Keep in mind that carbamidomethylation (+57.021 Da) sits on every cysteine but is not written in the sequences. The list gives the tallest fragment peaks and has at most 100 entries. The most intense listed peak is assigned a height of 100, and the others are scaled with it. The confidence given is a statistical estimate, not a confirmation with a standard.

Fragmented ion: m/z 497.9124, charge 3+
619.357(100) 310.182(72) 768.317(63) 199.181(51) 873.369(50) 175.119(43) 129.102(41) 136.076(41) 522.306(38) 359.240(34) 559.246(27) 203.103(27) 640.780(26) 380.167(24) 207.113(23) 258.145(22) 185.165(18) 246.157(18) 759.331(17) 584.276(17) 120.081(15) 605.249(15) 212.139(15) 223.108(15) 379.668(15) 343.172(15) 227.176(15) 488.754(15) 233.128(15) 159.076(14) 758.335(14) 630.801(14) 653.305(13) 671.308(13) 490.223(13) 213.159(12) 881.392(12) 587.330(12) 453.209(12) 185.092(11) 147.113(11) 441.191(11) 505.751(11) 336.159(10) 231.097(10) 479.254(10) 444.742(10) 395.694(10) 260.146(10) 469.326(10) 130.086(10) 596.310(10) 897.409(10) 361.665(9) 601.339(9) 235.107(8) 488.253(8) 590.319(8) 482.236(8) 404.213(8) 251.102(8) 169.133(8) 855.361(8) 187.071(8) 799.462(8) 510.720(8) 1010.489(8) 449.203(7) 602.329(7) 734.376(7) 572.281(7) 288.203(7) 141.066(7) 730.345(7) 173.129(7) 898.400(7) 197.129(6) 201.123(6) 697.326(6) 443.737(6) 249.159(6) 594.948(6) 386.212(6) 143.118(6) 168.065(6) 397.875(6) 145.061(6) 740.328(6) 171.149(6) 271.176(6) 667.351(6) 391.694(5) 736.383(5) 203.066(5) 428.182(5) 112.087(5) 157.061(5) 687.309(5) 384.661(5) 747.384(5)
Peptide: GERPSGSSDPYALR [99%]
Modified residues: none; Chemical formula: C62H98N20O23; Calculated monoisotopic mass: 1490.7114 Da; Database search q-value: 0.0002; Precursor neutral mass: 1490.715 Da; Order taken from the database: G1-E2, P4-G6
Ion assignments:
Imm-R-NH3	112.087
Imm-Y	136.076
a2	159.076
y1	175.119
b2	187.071
y2-NH3	271.176
y2	288.203
y5²⁺	310.182
b7²⁺	336.159
b3	343.172
y3	359.240
b9-H2O²⁺	428.182
y4	522.306
b6	584.276
y5-NH3	602.329
y5	619.357
b7-H2O	653.305
b7	671.308
a8	730.345
y6	734.376
b8-H2O	740.328
b8	758.335
b9-H2O	855.361
b9	873.369

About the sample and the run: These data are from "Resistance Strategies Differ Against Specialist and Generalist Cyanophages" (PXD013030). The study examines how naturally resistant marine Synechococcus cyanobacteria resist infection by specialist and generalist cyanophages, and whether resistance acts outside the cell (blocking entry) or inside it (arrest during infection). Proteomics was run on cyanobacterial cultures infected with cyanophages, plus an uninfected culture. The sample: organism: Synechococcus; treatment: cyanophage infection. Protein cleavage by trypsin. Spectra were acquired by HCD fragmentation; the instrument was Q Exactive.